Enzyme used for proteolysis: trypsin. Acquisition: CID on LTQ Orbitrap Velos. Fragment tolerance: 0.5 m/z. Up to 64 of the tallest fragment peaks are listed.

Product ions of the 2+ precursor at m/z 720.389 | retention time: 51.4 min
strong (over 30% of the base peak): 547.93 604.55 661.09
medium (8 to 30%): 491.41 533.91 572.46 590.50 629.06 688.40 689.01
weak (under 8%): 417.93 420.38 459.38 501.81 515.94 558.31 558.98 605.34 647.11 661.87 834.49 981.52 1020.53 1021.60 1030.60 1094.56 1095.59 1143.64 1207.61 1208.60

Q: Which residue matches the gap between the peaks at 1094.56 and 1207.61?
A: The step is 113.05; leucine or isoleucine (L/I) has residue mass 113.08 and matches it.

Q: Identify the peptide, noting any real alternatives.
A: (itraq8)-DREEM(ox)LIIT
Assignment confidence: very strong

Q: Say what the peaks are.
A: 420.38 [b1 +(itraq8)-D] | 834.49 [b4 +REE] | 981.52 [b5 +M(ox)] | 491.41 [b5++] | 1094.56 [b6 +L] | 547.93 [b6++] | 1207.61 [b7 +I] | 604.55 [b7++] | 661.09 [b8++ +I] | 558.31 [b2-H2O] | 688.40 [b3-NH3] | 1095.59 [b6 iso1] | 1208.60 [b7 iso1]

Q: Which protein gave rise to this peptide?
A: Intraflagellar transport protein 22 homolog (Ift22, Q5FVJ7, Rattus norvegicus), residues 177 to 185.

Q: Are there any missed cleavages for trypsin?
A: The missed-cleavage count is 1, with no cut after R2.

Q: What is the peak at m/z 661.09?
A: The identity of the m/z 661.09 peak is b8++: the first 8 residues (DREEMLII), charge 2+.

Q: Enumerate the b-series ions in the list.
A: b1, b4, b5, b6, b7 and b8.